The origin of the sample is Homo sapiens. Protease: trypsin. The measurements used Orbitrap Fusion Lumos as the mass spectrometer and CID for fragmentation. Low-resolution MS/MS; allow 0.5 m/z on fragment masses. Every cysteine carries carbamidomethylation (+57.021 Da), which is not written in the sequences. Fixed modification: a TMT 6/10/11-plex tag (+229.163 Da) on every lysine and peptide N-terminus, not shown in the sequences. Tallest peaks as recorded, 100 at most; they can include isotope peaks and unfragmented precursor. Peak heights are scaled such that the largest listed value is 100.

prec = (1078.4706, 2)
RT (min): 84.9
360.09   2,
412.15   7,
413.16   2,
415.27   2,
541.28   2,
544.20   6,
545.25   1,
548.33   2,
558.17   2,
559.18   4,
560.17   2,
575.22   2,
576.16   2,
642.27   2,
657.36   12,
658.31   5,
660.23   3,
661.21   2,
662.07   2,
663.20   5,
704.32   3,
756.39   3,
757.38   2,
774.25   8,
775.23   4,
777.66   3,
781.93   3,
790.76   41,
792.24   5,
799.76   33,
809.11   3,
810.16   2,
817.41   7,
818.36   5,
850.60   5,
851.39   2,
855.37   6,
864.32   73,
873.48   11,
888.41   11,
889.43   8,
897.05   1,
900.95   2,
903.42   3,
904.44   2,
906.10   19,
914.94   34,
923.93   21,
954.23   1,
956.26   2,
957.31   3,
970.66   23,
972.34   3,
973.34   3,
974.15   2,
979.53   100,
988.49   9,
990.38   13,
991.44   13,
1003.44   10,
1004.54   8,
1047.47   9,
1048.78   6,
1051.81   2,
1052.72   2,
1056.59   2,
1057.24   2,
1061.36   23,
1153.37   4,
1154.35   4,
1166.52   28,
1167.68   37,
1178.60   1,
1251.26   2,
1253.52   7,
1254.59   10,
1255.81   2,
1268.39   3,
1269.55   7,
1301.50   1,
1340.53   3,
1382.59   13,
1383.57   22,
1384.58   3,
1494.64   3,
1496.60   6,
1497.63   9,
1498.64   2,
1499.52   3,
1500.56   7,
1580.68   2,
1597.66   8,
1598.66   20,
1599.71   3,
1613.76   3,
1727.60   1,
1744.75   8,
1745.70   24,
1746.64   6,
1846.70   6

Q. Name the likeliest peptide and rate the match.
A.
- GQELCADYSENTFTEY - 0.99

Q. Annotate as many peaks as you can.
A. 412.15 is y3, 559.18 is y4, 660.23 is y5, 774.25 is y6, 903.42 is y7, 990.38 is y8, 1153.37 is y9, 1268.39 is y10, 1499.52 is y12, 415.27 is b2, 544.20 is b3, 657.36 is b4, 817.41 is b5, 888.41 is b6, 1003.44 is b7, 1166.52 is b8, 1253.52 is b9, 1382.59 is b10, 1496.60 is b11, 1597.66 is b12, 1744.75 is b13, 756.39 is y6-18, 972.34 is y8-18, 973.34 is y8-17, 1580.68 is b12-17, 413.16 is y3 M+1, 545.25 is b3 M+1, 658.31 is b4 M+1, 775.23 is y6 M+1, 904.44 is y7 M+1, 974.15 is y8-17 M+1, 1004.54 is b7 M+1

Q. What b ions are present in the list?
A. b2, b3, b4, b5, b6, b7, b8, b9, b10, b11, b12 and b13.